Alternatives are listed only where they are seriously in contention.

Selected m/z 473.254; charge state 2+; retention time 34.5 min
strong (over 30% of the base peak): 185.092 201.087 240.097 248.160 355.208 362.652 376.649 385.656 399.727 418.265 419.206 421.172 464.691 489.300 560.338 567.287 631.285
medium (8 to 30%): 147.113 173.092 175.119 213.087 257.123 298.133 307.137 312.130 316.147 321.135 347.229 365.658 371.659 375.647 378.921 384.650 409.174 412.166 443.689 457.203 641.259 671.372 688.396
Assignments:
  147.113 y1
  240.097 b2-H2O
  248.160 y2
  347.229 y3
  399.727 y8-H2O^2+
  418.265 y4
  457.203 b4
  489.300 y5
  560.338 y6
  671.372 y7-NH3
  688.396 y7
Top candidate: [+42.0106]-SQQAAAVTK (confidence 99%)
Modified residues: acetylation on the N-terminus | Formula: C39H68N12O15 | Calculated monoisotopic mass: 944.4927 Da | Explained intensity: 28% | Cleavages seen: 7 of 8 | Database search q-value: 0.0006

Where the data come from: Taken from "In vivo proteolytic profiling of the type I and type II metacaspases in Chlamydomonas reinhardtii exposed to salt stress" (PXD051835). This sample is of Chlamydomonas reinhardtii origin. The proteins underwent trypsin digestion. Data were collected on Q Exactive HF.